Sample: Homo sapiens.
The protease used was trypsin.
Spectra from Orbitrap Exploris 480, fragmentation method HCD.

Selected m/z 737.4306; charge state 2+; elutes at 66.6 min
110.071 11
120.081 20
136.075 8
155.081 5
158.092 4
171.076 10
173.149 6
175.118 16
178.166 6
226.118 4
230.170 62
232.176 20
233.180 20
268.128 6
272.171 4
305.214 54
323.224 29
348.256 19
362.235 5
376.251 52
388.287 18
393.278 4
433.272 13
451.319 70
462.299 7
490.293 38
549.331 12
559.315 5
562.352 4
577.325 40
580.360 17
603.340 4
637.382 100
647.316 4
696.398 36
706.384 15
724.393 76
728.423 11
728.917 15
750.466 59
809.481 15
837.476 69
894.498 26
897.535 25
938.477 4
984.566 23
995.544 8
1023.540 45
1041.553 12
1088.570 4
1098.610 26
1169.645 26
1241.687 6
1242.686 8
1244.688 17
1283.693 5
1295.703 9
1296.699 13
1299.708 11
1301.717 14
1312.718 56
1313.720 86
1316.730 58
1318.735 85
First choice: (+304.21)-ANSFLGEK(+304.21), probability 99%
PTMs: a TMTpro tag on the N-terminus and a TMTpro tag on K8
Intensity explained: 57%
Organism: Homo sapiens
Order not fixed by the main ion series: none
Ion assignments: imm(F) 120.081, whole tag 305.214, a(1) 348.256, b(1) 376.251, y(1) 451.319, a(2) 462.299, b(2) 490.293, a(3) 549.331, b(3)-H2O 559.315, y(2)-H2O 562.352, b(3) 577.325, y(2) 580.360, y(3) 637.382, a(4) 696.398, b(4)-H2O 706.384, b(4) 724.393, precursor-H2O++ 728.423, precursor-NH3++ 728.917, y(4) 750.466, a(5) 809.481, b(5) 837.476, b(6) 894.498, y(5) 897.535, y(6) 984.566, a(7) 995.544, b(7) 1023.540, y(7) 1098.610